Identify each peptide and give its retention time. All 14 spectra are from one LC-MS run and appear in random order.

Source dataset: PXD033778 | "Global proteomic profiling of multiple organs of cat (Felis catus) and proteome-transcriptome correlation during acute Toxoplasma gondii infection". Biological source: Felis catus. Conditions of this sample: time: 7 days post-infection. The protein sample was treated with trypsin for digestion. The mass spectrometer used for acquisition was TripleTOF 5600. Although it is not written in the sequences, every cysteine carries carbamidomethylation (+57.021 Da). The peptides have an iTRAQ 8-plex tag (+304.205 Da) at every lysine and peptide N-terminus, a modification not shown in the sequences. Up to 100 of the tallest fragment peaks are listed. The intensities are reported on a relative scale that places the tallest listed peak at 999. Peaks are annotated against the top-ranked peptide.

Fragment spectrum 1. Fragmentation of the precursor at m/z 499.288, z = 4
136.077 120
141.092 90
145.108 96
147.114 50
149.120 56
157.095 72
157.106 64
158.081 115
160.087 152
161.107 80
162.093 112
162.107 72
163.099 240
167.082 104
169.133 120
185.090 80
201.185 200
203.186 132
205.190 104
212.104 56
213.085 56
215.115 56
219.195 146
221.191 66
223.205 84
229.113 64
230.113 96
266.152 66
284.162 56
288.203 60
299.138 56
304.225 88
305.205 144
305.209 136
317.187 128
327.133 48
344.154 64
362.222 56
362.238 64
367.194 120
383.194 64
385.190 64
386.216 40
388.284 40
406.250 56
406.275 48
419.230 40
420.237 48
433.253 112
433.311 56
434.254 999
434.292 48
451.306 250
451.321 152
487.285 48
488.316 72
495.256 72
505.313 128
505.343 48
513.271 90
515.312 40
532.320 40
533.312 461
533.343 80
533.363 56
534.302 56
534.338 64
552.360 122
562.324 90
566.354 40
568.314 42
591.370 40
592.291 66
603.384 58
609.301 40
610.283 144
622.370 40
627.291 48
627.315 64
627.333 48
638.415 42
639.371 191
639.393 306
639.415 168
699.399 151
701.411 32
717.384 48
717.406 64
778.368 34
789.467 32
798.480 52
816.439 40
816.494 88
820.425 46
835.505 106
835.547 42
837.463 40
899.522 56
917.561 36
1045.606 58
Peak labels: 451.321 [y1 +K] | 552.360 [y2 +T] | 639.393 [y3 +S] | 835.505 [y5 +PV] | 639.371 [y9²⁺] | 434.254 [b1 +E] | 717.406 [b4 +VPS] | 434.292 [y1-NH3] | 622.370 [y3-NH3] | 515.312 [b2-H2O] | 699.399 [b4-H2O] | 798.480 [b5-H2O] | 899.522 [b6-H2O] | 344.154 [internal-TQN] | 305.209 [cleaved tag]
First choice: EVPSVTQNPVSTK (confident)
Elution time: 26.0 minutes

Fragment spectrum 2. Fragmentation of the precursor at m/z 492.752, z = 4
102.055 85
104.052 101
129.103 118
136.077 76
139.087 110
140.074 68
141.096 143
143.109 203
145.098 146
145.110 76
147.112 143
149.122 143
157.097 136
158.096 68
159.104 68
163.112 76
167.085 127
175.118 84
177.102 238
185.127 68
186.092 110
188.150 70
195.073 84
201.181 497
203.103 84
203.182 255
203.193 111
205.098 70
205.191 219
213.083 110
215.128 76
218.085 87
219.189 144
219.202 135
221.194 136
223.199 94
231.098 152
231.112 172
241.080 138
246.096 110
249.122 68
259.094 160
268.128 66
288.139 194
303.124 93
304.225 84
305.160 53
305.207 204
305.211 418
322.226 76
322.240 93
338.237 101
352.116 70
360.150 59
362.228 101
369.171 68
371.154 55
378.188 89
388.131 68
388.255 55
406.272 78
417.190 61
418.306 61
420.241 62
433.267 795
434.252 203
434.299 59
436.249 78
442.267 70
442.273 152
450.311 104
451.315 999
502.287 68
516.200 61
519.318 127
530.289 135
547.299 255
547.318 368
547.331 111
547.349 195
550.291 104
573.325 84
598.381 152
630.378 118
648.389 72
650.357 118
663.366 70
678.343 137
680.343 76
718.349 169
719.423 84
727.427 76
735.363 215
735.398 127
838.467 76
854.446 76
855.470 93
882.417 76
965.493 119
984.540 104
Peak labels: 451.315 [y1 +K] | 598.381 [y2 +F] | 727.427 [y3 +E] | 433.267 [b1 +Q] | 547.318 [b2 +N] | 678.343 [b3 +M] | 735.363 [b4 +G] | 434.299 [y1-NH3] | 838.467 [y4-H2O] | 530.289 [b2-NH3] | 718.349 [b4-NH3] | 965.493 [b6-H2O] | 519.318 [a2] | 650.357 [a3] | 388.131 [internal-EEE] | 102.055 [E immonium] | 104.052 [M immonium] | 305.211 [cleaved tag]
First choice: QNMGFTEEEFK (confident)
Elution time: 31.9 minutes

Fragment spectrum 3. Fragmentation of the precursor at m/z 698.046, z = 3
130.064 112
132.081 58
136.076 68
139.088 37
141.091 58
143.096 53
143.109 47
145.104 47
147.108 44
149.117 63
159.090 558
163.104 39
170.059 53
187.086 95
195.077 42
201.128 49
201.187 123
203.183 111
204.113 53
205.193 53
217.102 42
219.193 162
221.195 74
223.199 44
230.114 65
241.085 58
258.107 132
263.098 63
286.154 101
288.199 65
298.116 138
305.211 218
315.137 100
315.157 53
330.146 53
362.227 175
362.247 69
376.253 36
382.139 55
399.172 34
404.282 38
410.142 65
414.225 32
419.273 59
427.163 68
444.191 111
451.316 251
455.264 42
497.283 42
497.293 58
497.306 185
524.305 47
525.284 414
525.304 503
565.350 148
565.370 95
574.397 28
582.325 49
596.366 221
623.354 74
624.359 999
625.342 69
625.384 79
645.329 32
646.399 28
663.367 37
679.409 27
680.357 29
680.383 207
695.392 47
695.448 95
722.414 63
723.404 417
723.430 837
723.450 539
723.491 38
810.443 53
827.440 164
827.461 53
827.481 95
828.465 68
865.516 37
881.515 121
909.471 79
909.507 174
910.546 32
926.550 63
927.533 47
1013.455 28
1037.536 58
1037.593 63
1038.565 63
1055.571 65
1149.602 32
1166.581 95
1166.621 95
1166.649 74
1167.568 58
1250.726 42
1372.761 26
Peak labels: 451.316 [y1 +K] | 565.370 [y2 +N] | 680.383 [y3 +D] | 827.461 [y4 +F] | 414.225 [y4²⁺] | 1055.571 [y6 +EV] | 362.227 [b1 +G] | 525.304 [b2 +Y] | 624.359 [b3 +V] | 723.430 [b4 +V] | 909.507 [b5 +W] | 1166.621 [b7 +QE] | 663.367 [y3-NH3] | 810.443 [y4-NH3] | 1037.536 [y6-H2O] | 1166.581 [y7-NH3] | 1149.602 [b7-NH3] | 497.306 [a2] | 596.366 [a3] | 881.515 [a5] | 230.114 [internal-QE-CO] | 258.107 [internal-QE] | 286.154 [internal-VW] | 136.076 [Y immonium] | 159.090 [W immonium] | 305.211 [cleaved tag]
First choice: GYVVWQEVFDNK (confident)
Elution time: 48.5 minutes

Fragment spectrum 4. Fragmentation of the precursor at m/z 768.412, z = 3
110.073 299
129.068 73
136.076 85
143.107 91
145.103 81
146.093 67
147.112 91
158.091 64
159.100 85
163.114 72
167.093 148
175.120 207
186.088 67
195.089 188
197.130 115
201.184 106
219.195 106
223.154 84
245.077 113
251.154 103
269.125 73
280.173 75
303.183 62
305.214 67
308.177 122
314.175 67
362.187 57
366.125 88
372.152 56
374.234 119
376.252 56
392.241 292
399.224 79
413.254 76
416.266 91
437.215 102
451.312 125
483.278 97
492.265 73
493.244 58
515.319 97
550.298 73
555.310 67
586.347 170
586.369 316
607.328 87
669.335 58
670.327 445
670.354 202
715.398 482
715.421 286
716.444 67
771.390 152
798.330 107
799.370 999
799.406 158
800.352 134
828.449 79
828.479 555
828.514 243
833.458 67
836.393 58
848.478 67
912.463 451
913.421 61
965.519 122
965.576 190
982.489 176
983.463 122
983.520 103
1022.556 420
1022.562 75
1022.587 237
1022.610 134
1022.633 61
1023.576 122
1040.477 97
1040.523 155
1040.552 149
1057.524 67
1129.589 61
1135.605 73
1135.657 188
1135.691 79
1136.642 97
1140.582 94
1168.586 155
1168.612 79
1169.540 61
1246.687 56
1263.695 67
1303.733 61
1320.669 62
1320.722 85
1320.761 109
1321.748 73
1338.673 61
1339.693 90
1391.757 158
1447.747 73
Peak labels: 175.120 [y1 +R] | 303.183 [y2 +Q] | 416.266 [y3 +L] | 586.369 [y5 +AV] | 715.421 [y6 +E] | 828.479 [y7 +L] | 483.278 [y8²⁺ +H] | 1022.562 [y9 +G] | 1135.657 [y10 +L] | 1263.695 [y11 +Q] | 1320.722 [y12 +G] | 1391.757 [y13 +A] | 392.241 [b1 +S] | 555.310 [b2 +Y] | 670.327 [b3 +D] | 799.370 [b4 +E] | 912.463 [b5 +I] | 1040.523 [b7 +AG] | 1168.586 [b8 +Q] | 1338.673 [b10 +LG] | 158.091 [y1-NH3] | 1246.687 [y11-NH3] | 1303.733 [y12-NH3] | 1320.669 [b10-H2O] | 1140.582 [a8] | 167.093 [internal-GH-CO] | 186.088 [internal-GQ] | 195.089 [internal-GH] | 245.077 [internal-DE] | 437.215 [internal-GHLE] | 110.073 [H immonium] | 136.076 [Y immonium] | 305.214 [cleaved tag]
First choice: SYDEIAGQLGHLEAVLQR (confident)
Elution time: 50.1 minutes

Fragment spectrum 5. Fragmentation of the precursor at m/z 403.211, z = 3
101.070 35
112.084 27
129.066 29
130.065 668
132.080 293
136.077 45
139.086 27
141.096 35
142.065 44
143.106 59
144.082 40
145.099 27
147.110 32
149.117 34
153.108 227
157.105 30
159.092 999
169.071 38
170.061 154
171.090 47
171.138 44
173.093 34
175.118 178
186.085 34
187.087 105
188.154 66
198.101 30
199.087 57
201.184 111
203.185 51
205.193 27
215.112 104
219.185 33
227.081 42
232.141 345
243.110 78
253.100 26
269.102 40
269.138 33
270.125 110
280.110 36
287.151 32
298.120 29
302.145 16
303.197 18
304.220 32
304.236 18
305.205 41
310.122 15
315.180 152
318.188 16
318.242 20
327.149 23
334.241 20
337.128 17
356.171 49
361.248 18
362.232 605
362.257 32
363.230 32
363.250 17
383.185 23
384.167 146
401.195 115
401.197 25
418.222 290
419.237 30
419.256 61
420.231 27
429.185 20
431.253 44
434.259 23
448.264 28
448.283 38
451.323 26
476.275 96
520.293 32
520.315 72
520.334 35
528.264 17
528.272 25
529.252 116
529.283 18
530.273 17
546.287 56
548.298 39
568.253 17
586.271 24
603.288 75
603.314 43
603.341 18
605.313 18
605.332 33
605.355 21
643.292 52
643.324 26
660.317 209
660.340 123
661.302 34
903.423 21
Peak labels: 175.118 [y1 +R] | 232.141 [y2 +G] | 418.222 [y3 +W] | 546.287 [y4 +Q] | 603.288 [y5 +G] | 660.317 [y6 +G] | 362.232 [b1 +G] | 605.332 [b3 +WG] | 215.112 [y2-NH3] | 401.195 [y3-NH3] | 528.264 [y4-H2O] | 529.252 [y4-NH3] | 586.271 [y5-NH3] | 643.292 [y6-NH3] | 334.241 [a1] | 520.315 [a2] | 186.085 [internal-GQ] | 243.110 [internal-GGQ] | 429.185 [internal-WGGQ] | 101.070 [Q immonium] | 159.092 [W immonium]
First choice: GWGGQWGR (confident)
Elution time: 28.7 minutes

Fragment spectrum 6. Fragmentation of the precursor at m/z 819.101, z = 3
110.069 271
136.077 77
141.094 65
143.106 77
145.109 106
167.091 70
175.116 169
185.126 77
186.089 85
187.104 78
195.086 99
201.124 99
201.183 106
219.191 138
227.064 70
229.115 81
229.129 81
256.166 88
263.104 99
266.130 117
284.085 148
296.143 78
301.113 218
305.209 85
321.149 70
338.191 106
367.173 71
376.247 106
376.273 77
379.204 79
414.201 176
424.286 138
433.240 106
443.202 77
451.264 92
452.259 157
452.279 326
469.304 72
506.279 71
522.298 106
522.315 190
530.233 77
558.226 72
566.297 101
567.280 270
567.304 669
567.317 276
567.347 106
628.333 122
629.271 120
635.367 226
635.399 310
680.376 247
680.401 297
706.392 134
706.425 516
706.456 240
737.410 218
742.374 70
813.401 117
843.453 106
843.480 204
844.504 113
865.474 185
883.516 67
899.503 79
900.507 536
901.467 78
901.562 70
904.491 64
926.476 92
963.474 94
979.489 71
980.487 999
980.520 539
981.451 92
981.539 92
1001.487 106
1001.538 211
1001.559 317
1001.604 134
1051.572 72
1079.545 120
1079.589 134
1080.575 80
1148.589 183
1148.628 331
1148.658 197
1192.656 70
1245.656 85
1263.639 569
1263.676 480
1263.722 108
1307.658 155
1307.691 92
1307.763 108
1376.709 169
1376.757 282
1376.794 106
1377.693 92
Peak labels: 175.116 [y1 +R] | 451.264 [y3 +LY] | 522.298 [y4 +A] | 635.399 [y5 +L] | 706.425 [y6 +A] | 843.480 [y7 +H] | 900.507 [y8 +G] | 1001.559 [y9 +T] | 1148.628 [y10 +F] | 1263.639 [y11 +D] | 1376.709 [y12 +I] | 452.279 [b1 +F] | 567.304 [b2 +D] | 680.401 [b3 +L] | 737.410 [b4 +G] | 865.474 [b5 +Q] | 980.487 [b6 +D] | 1079.589 [b7 +V] | 1192.656 [b8 +I] | 1307.691 [b9 +D] | 566.297 [y10-NH3²⁺] | 1245.656 [y11-H2O] | 963.474 [b6-NH3] | 424.286 [a1] | 1051.572 [a7] | 167.091 [internal-GH-CO] | 185.126 [internal-AL] | 186.089 [internal-GQ] | 195.086 [internal-GH] | 256.166 [internal-ALA] | 263.104 [internal-DF] | 301.113 [internal-GQD] | 367.173 [internal-TGHA] | 414.201 [internal-DLGQ] | 443.202 [internal-FTGH] | 110.069 [H immonium] | 136.077 [Y immonium]
First choice: FDLGQDVIDFTGHALALYR (confident)
Elution time: 53.7 minutes

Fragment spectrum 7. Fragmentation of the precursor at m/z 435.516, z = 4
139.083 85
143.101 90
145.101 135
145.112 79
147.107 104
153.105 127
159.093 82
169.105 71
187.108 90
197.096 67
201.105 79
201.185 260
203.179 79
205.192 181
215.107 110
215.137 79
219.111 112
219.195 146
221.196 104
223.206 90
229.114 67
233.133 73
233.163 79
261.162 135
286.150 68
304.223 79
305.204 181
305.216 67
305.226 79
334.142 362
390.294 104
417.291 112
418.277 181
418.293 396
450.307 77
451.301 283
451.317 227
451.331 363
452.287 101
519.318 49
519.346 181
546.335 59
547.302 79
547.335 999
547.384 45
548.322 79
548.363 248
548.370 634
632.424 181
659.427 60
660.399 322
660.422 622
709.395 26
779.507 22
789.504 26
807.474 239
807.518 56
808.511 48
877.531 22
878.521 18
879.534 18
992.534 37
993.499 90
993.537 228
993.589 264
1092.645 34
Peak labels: 451.317 [y1 +K] | 548.370 [y2 +P] | 418.293 [b1 +I] | 547.335 [b2 +E] | 660.422 [b3 +L] | 807.474 [b4 +F] | 878.521 [b5 +A] | 993.537 [b6 +D] | 390.294 [a1] | 519.346 [a2] | 632.424 [a3]
First choice: IELFADVVPK (confident)
Elution time: 48.9 minutes

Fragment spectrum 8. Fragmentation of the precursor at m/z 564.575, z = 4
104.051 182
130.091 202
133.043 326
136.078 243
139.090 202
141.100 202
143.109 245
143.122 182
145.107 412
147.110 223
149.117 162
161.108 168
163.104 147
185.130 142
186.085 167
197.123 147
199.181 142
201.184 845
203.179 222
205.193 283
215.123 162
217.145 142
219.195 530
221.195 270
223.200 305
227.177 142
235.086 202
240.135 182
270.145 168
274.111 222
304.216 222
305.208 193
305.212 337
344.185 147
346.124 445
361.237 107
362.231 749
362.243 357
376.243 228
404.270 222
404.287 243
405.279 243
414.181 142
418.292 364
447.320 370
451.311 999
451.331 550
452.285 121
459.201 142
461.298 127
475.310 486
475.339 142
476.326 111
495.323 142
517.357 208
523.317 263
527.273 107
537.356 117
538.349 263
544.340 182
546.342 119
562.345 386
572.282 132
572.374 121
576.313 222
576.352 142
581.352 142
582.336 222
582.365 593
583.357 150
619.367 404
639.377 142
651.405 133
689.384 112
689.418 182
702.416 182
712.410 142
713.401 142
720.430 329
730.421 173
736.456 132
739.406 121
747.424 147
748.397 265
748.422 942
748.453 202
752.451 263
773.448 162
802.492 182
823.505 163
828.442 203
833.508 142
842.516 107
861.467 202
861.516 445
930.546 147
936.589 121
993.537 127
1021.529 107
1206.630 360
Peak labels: 451.311 [y1 +K] | 582.365 [y2 +M] | 752.451 [y4 +GL] | 823.505 [y5 +A] | 936.589 [y6 +L] | 362.231 [b1 +G] | 475.310 [b2 +L] | 562.345 [b3 +S] | 619.367 [b4 +G] | 748.422 [b5 +E] | 1021.529 [b7 +LC] | 1206.630 [b9 +GQ] | 689.384 [y10-NH3²⁺] | 544.340 [b3-H2O] | 447.320 [a2] | 993.537 [a7] | 459.201 [internal-LCGQ] | 104.051 [M immonium] | 133.043 [C(cam) immonium] | 305.212 [cleaved tag]
First choice: GLSGELCGQILAGLMK (confident)
Elution time: 49.0 minutes

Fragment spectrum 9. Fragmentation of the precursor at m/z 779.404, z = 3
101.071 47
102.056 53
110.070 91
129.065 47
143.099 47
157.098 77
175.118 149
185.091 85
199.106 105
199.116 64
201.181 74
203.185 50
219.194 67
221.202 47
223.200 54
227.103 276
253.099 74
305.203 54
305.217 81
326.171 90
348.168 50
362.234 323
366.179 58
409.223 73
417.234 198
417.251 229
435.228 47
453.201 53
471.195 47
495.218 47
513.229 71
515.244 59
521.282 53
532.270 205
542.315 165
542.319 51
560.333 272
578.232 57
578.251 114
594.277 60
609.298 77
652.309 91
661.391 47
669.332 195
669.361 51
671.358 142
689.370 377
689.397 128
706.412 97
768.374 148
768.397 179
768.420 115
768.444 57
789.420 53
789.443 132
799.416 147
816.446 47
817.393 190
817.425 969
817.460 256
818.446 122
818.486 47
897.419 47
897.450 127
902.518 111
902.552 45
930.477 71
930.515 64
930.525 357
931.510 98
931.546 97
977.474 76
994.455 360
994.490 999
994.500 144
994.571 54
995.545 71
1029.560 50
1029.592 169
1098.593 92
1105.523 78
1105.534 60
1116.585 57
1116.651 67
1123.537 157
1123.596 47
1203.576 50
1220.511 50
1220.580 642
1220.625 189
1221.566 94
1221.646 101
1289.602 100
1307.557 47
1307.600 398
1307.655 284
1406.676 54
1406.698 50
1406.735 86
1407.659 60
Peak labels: 175.118 [y1 +R] | 417.251 [y3 +IE] | 532.270 [y4 +D] | 669.332 [y5 +H] | 768.397 [y6 +V] | 897.450 [y7 +E] | 994.500 [y8 +P] | 1123.537 [y9 +E] | 1220.580 [y10 +P] | 1307.600 [y11 +S] | 1406.698 [y12 +V] | 362.234 [b1 +G] | 560.333 [b3 +PT] | 689.370 [b4 +E] | 817.425 [b5 +Q] | 930.525 [b6 +L] | 1029.592 [b7 +V] | 515.244 [y4-NH3] | 652.309 [y5-NH3] | 977.474 [y8-NH3] | 1105.523 [y9-H2O] | 1203.576 [y10-NH3] | 1289.602 [y11-H2O] | 930.477 [y16-H2O²⁺] | 542.319 [b3-H2O] | 671.358 [b4-H2O] | 799.416 [b5-H2O] | 1098.593 [b8-H2O] | 789.443 [a5] | 902.518 [a6] | 157.098 [internal-SP-CO] | 185.091 [internal-SP] | 199.106 [internal-PT] | 227.103 [internal-PE] | 326.171 [internal-PEV] | 348.168 [internal-EVH-H2O] | 366.179 [internal-EVH] | 453.201 [internal-PEPE] | 495.218 [internal-HDIE] | 101.071 [Q immonium] | 102.056 [E immonium] | 110.070 [H immonium]
First choice: GPTEQLVSPEPEVHDIER (confident)
Elution time: 29.4 minutes

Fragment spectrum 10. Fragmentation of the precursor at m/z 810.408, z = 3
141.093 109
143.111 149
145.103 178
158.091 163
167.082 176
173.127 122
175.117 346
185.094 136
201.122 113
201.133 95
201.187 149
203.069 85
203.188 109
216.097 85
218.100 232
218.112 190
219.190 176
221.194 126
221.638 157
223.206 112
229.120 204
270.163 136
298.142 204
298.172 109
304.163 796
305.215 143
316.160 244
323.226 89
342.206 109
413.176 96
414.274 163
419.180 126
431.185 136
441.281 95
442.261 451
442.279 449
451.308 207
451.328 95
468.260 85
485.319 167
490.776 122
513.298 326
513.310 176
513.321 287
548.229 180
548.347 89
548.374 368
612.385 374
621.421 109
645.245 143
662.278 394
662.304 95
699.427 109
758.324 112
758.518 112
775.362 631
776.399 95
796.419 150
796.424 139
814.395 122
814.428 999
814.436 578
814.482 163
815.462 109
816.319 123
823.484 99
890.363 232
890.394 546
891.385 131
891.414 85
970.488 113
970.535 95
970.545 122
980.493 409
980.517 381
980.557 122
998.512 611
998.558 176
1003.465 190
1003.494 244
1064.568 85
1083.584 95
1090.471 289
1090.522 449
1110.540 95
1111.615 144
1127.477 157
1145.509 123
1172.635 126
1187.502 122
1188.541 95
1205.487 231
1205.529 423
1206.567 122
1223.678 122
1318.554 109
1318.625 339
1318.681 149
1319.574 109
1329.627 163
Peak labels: 175.117 [y1 +R] | 304.163 [y2 +E] | 419.180 [y3 +D] | 548.229 [y4 +E] | 662.278 [y5 +N] | 775.362 [y6 +L] | 890.394 [y7 +D] | 1003.465 [y8 +L] | 1090.522 [y9 +S] | 1205.529 [y10 +D] | 1318.625 [y11 +L] | 442.279 [b1 +H] | 221.638 [b1²⁺] | 513.310 [b2 +A] | 612.385 [b3 +V] | 814.436 [b5 +SD] | 998.512 [b7 +PS] | 1111.615 [b8 +I] | 158.091 [y1-NH3] | 645.245 [y5-NH3] | 758.324 [y6-NH3] | 1187.502 [y10-H2O] | 796.424 [b5-H2O] | 980.517 [b7-H2O] | 414.274 [a1] | 485.319 [a2] | 970.535 [a7] | 167.082 [internal-PS-H2O] | 185.094 [internal-PS] | 201.122 [internal-SI] | 203.069 [internal-SD] | 229.120 [internal-LD] | 342.206 [internal-ILD] | 305.215 [cleaved tag]
First choice: HAVSDPSILDSLDLNEDER (confident)
Elution time: 38.6 minutes

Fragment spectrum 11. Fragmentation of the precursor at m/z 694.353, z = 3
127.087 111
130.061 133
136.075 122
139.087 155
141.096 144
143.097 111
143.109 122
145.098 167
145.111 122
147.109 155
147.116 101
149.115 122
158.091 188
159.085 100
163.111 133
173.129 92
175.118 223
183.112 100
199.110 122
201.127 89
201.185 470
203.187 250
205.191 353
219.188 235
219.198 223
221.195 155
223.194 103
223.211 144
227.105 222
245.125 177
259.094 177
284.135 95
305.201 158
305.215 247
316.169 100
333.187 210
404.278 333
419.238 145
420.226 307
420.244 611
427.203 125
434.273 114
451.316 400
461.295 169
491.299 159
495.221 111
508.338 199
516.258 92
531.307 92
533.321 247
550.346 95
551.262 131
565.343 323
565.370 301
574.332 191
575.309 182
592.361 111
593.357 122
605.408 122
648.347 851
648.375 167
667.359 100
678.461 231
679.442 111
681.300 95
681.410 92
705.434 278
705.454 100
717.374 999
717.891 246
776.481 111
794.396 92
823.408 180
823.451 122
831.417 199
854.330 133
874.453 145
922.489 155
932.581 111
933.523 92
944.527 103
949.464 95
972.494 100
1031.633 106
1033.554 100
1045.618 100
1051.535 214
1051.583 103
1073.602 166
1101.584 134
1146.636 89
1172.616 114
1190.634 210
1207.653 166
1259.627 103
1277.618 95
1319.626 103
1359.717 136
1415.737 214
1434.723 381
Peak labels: 175.118 [y1 +R] | 333.187 [y3 +AS] | 575.309 [y5 +LE] | 922.489 [y8 +VTF] | 1051.535 [y9 +E] | 1207.653 [y10 +R] | 717.374 [y12²⁺ +PE] | 831.417 [y14²⁺ +LD] | 420.244 [b1 +D] | 533.321 [b2 +L] | 648.347 [b3 +D] | 874.453 [b5 +PE] | 1359.717 [b9] | 158.091 [y1-NH3] | 245.125 [y2-NH3] | 1190.634 [y10-NH3] | 1415.737 [y12-H2O]
First choice: DLDPEREVTFLEASR (fairly confident)
Elution time: 39.2 minutes

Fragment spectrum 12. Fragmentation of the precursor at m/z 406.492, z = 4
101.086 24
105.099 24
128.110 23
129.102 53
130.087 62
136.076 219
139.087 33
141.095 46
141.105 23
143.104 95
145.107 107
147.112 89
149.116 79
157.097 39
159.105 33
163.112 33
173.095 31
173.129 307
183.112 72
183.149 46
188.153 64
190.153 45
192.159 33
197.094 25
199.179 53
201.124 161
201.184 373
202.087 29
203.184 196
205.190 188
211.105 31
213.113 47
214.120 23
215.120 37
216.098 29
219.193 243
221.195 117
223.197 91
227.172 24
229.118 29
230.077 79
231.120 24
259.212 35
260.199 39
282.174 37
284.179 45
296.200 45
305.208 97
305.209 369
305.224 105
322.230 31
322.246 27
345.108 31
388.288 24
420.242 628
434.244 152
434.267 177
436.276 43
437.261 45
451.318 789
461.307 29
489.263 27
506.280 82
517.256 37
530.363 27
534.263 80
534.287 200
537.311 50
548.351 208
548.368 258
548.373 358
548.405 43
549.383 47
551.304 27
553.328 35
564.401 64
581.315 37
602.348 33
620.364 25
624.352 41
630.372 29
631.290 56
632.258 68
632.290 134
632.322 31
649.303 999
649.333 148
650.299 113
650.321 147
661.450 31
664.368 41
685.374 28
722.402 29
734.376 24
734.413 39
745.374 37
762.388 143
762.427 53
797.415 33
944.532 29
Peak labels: 451.318 [y1 +K] | 548.373 [y2 +P] | 661.450 [y3 +L] | 420.242 [b1 +D] | 534.287 [b2 +N] | 649.303 [b3 +D] | 762.388 [b4 +L] | 530.363 [y2-H2O] | 517.256 [b2-NH3] | 631.290 [b3-H2O] | 632.290 [b3-NH3] | 745.374 [b4-NH3] | 506.280 [a2]
First choice: DNDLISLPK (confident)
Elution time: 31.7 minutes

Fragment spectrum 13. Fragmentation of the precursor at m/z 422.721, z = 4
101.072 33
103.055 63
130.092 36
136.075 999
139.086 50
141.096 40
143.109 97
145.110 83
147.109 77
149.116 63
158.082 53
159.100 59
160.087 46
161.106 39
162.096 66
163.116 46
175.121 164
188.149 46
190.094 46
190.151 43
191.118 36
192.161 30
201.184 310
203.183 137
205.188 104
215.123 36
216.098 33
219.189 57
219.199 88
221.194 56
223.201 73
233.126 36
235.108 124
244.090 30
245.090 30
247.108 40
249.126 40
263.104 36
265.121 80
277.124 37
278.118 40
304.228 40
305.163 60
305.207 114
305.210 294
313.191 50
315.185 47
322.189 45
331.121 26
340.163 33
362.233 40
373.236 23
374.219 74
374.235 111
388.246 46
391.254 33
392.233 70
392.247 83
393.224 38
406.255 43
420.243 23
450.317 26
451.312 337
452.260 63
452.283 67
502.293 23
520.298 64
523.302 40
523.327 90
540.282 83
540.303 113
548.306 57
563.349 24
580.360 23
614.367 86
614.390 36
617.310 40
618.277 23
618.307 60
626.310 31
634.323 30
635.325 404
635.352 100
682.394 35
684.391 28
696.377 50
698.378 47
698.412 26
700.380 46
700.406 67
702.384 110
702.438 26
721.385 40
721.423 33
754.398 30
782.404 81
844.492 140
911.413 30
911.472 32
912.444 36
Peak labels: 451.312 [y1 +K] | 614.390 [y2 +Y] | 392.247 [b1 +S] | 520.298 [b2 +Q] | 635.325 [b3 +D] | 782.404 [b4 +F] | 502.293 [b2-H2O] | 617.310 [b3-H2O] | 618.307 [b3-NH3] | 754.398 [a4] | 101.072 [Q immonium] | 136.075 [Y immonium] | 305.210 [cleaved tag]
First choice: SQDFEYYK (confident)
Elution time: 28.4 minutes

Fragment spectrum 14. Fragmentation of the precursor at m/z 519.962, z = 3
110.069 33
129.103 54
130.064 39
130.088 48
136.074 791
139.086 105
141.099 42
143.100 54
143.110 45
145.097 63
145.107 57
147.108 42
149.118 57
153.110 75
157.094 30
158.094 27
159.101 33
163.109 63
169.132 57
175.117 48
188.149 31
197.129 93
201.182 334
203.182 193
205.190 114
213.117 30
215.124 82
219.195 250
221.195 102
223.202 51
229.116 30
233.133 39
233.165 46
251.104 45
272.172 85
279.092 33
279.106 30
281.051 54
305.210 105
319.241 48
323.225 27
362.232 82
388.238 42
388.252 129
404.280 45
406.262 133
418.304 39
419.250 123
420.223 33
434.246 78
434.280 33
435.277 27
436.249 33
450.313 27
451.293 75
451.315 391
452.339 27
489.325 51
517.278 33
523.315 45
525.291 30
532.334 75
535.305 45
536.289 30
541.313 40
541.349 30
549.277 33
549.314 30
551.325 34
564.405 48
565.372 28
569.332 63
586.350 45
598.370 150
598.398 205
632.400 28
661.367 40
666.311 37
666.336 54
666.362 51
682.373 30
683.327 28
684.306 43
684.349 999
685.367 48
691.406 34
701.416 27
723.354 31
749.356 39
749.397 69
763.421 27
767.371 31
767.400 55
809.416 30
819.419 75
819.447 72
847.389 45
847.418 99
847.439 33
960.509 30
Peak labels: 451.315 [y1 +K] | 598.398 [y2 +F] | 406.262 [b1 +T] | 569.332 [b2 +Y] | 684.349 [b3 +D] | 847.418 [b4 +Y] | 960.509 [b5 +L] | 551.325 [b2-H2O] | 666.336 [b3-H2O] | 819.419 [a4] | 136.074 [Y immonium]
First choice: TYDYLFK (confident)
Elution time: 37.0 minutes